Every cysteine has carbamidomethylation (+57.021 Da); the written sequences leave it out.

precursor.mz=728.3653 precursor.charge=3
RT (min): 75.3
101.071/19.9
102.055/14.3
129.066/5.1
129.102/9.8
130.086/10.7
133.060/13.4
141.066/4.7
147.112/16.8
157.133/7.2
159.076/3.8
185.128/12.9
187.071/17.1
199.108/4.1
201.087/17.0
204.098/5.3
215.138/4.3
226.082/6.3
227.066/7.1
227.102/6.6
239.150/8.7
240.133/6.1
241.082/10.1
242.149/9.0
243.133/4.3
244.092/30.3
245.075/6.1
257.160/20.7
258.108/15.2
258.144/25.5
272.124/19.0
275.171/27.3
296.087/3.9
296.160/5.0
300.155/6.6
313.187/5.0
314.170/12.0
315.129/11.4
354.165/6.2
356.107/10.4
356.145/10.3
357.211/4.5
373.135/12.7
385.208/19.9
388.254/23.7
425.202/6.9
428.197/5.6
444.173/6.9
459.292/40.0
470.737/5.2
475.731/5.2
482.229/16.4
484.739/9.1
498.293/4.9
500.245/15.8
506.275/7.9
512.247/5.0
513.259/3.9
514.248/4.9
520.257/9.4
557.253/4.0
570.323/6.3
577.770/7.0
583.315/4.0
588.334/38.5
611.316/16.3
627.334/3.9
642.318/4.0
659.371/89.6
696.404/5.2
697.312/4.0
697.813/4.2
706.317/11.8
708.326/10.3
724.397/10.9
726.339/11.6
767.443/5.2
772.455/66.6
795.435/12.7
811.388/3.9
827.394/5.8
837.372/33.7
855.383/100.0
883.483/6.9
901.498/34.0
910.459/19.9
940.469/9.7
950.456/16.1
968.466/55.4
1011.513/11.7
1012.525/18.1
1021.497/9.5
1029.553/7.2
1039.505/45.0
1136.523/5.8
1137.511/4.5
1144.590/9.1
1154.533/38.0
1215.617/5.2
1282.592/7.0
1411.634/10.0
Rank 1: EDVRPEEIADQELAEALQK
Assignment confidence: 99%
Modified residues: none | Chemical formula: C92H151N25O36 | Theoretical neutral mass: 2182.0754 Da | Precursor error: -0.6 ppm | Intensity explained: 85% | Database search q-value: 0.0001 | Source protein: Protein DDI1 homolog 2 (DDI2, Q5TDH0) | Taxon: Homo sapiens
Matched peaks: y(1) = 147.112 | y(2) = 275.171 | y(3) = 388.254 | y(4) = 459.292 | y(5) = 588.334 | y(6) = 659.371 | y(7) = 772.455 | y(8) = 901.498 | y(9) = 1029.553 | y(10) = 1144.590 | y(11) = 1215.617 | b(2) = 245.075 | b(4) = 500.245 | b(6) = 726.339 | b(7) = 855.383 | b(7)^2 = 428.197 | b(8) = 968.466 | b(8)^2 = 484.739 | b(9) = 1039.505 | b(9)^2 = 520.257 | b(10) = 1154.533 | b(10)^2 = 577.770 | b(11) = 1282.592 | b(12) = 1411.634 | b(12)^2 = 706.317 | y(1)-18 = 129.102 | y(1)-17 = 130.086 | y(2)-18 = 257.160 | y(2)-17 = 258.144 | y(5)-18 = 570.323 | y(8)-18 = 883.483 | y(9)-17 = 1012.525 | y(9)-18^2 = 506.275 | b(2)-18 = 227.066 | b(4)-18 = 482.229 | b(6)-18 = 708.326 | b(7)-18 = 837.372 | b(8)-18 = 950.456 | b(8)-18^2 = 475.731 | b(9)-18 = 1021.497 | b(10)-18 = 1136.523 | b(10)-17 = 1137.511 | b(12)-18^2 = 697.312 | b(12)-17^2 = 697.813 | a(1) = 102.055 | a(8) = 940.469 | a(9) = 1011.513 | int IA-28 = 157.133 | int AD-28 = 159.076 | int IA = 185.128 | int AD = 187.071 | int PE-28 = 199.108 | int AE = 201.087 | int EI-28 = 215.138 | int PE = 227.102 | int LQ = 242.149 | int EI = 243.133 | int DQ = 244.092 | int QE = 258.108 | int AEA = 272.124 | int EIA-18 = 296.160 | int IAD = 300.155 | int ALQ = 313.187 | int EIA = 314.170 | int ADQ = 315.129 | int PEE = 356.145 | int DQE = 373.135 | int LAEA = 385.208 | int ADQE = 444.173 | int RPEE = 512.247 | Imm-Q = 101.071

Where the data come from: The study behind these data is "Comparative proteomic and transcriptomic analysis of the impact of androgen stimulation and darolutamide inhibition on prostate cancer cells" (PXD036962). Derived from Homo sapiens. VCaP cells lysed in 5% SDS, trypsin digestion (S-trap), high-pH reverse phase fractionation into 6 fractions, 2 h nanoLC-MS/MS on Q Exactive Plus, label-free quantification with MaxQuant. Recorded for this sample: strain: VCaP; material: prostate cancer cell line. The protease used was trypsin. Instrument: Q Exactive Plus (fragmentation by HCD).